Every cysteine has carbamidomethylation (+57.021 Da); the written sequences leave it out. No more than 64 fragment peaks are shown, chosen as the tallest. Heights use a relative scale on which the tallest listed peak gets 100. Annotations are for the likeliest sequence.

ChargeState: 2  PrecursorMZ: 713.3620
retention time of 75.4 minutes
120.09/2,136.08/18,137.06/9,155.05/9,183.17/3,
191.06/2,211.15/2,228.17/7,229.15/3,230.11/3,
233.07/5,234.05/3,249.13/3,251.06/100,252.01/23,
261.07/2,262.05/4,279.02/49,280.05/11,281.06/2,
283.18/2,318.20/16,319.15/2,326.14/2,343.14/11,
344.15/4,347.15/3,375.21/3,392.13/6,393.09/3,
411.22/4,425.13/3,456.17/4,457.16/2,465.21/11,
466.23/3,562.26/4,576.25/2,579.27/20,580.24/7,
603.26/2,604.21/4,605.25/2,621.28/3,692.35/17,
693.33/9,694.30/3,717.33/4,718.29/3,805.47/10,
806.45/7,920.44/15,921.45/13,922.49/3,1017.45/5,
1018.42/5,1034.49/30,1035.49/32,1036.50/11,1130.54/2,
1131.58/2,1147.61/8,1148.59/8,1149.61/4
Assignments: immonium F (120.09), immonium Y (136.08), y1 (155.05), a2 (251.06), b2-H2O (261.07), b2 (279.02), y2 (318.20), b3 (392.13), y3 (465.21), y3+i (466.23), y4-NH3 (562.26), y4 (579.27), y4+i (580.24), b5-H2O (603.26), b5-NH3 (604.21), b5-NH3+i (605.25), b5 (621.28), y5 (692.35), y5+i (693.33), b6-NH3 (717.33), y6 (805.47), y7 (920.44), y8-NH3 (1017.45), y8 (1034.49), y9-NH3 (1130.54), y9 (1147.61)
Candidates:
#1 DYLNDLLNFYK[Label:13C(6)15N(2)], near certain
PTMs: a heavy SILAC label on K11
Molecular formula: C61[13C]6H96N12[15N]2O20
Calculated mass: 1424.7067 Da
Explained intensity: 62%
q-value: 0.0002
From protein: eIF-2-alpha kinase activator GCN1 (GCN1, P33892)
Location: 1144-1154
Species: Saccharomyces cerevisiae
Observed mass: 1424.709 Da
Order taken from the database: D1-Y2

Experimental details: The sample was prepared from Saccharomyces cerevisiae. Chromatin pellets in 8 M urea, reduced/alkylated, Benzonase plus LysC then trypsin digestion, C18 desalting; 50 cm C18 nano-LC (nLC1000) on Orbitrap Fusion, HCD/EThcD fragmentation, ion-trap MS/MS, SILAC quantification. Conditions of this sample: material: chromatin fraction. Protease used: trypsin. The fragmentation method was HCD, and the measurements were made on Orbitrap Fusion. Fragment m/z values are accurate only to about 0.5.